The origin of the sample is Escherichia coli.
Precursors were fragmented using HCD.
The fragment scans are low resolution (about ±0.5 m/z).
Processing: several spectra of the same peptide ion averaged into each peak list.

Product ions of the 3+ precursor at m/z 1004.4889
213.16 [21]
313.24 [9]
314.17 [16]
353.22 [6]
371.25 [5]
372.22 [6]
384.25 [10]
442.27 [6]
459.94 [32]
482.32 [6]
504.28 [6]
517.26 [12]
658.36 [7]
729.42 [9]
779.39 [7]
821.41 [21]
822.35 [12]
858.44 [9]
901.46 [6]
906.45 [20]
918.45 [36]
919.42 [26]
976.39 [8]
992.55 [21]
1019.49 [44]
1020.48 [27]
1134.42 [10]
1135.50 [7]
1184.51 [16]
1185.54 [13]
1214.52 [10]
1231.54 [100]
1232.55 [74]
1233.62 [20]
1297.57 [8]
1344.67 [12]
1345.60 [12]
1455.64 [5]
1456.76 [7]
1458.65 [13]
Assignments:
* 821.41 = y7
* 918.45 = y8
* 459.94 = y8^2
* 1019.49 = y9
* 1134.42 = y10
* 1231.54 = y11
* 1344.67 = y12
* 729.42 = y13^2
* 779.39 = b8
* 1184.51 = b11
* 1297.57 = b12
* 1455.64 = b14
* 901.46 = y8-17
* 1214.52 = y11-17
* 822.35 = y7 13C
* 919.42 = y8 13C
* 1020.48 = y9 13C
* 1135.50 = y10 13C
* 1185.54 = b11 13C
* 1232.55 = y11 13C
* 1345.60 = y12 13C
Peptide candidates:
1. FSGDSLGDLYELTGVLLPDTPPFETDGR (0.90)
Formula: C135H203N31O47 | Monoisotopic mass: 3010.4448 Da | Protein match: AsmA family protein YhjG (yhjG, P37645) | Stretches of unproven order: F1-D8, L9-E11, T13-G14, P22-R28